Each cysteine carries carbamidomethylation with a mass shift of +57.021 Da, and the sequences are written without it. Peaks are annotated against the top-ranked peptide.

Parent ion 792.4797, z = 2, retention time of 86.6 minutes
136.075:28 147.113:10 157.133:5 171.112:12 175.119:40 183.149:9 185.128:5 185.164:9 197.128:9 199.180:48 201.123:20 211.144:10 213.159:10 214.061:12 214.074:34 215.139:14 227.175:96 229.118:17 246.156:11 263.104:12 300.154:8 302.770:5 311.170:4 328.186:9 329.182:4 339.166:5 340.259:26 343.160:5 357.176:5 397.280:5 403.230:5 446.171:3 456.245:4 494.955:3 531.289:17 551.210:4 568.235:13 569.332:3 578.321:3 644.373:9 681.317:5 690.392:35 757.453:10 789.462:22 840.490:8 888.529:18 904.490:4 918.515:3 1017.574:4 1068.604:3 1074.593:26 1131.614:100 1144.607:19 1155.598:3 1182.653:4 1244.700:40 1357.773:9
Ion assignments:
1131.61 y11
227.18 b2
199.18 a2
175.12 y1
1244.70 y12
690.39 y6
136.08 imm. Y
340.26 b3
1074.59 y10
789.46 y7
201.12 int EV-CO
888.53 y8
229.12 int EV
171.11 int IG
246.16 y2
197.13 int VP
1357.77 y13
328.19 int EVV
157.13 int AL-CO
343.16 int GGEV
185.13 int AL
357.18 int IGGE
397.28 int LIIG
1017.57 y9
Peptide matches:
* ILIIGGEVVPYALAR 99%
PTMs: none | Theoretical neutral mass: 1582.9447 Da | Precursor mass error: +0.1 ppm | Explained intensity: 69% | Bonds covered: 10 of 14 | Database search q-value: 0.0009 | Order not fixed by the main ion series: P10-L13

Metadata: Digestion was done with trypsin. Instrument = Q Exactive.